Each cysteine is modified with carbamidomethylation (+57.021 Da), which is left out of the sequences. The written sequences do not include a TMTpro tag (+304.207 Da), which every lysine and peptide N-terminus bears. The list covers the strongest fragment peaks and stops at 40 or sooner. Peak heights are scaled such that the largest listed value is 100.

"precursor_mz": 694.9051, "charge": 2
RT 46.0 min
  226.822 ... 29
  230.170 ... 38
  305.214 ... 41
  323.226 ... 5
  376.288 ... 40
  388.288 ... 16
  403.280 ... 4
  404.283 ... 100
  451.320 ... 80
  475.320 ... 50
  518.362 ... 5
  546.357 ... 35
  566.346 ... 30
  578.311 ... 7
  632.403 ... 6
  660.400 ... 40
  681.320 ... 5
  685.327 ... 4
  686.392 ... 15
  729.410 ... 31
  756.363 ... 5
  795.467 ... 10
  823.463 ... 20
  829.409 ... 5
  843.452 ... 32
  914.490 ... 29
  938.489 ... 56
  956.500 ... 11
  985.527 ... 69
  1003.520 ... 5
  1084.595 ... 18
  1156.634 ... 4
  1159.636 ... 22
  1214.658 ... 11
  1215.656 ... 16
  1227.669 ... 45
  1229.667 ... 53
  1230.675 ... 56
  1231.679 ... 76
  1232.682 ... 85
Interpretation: VAANYDK
Estimated probability: 0.99
Chemical formula: C50[13C]14H103N11[15N]4O18
Mass error: -0.0 ppm
Cleavages seen: 6 of 6
Order not shown by the fragments: none
Marked peaks:
- 404.283: b1
- 451.320: y1
- 985.527: y6
- 938.489: b6
- 475.320: b2
- 305.214: intact tag
- 376.288: a1
- 660.400: b4
- 546.357: b3
- 843.452: y4
- 729.410: y3
- 566.346: y2
- 914.490: y5
- 823.463: b5
- 686.392: p-NH3 2+
- 795.467: a5
- 632.403: a4
- 518.362: a3

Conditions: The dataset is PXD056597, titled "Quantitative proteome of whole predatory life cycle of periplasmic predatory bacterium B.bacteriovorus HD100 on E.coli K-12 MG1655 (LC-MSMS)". Material from Bdellovibrio bacteriovorus HD100 was analysed. Sample details: strain: HD100 and K-12 MG1655; material: cell pellet; genotype: wild type; medium: Ca/HEPES buffer. The proteins underwent trypsin digestion. Recorded on Orbitrap Fusion Lumos.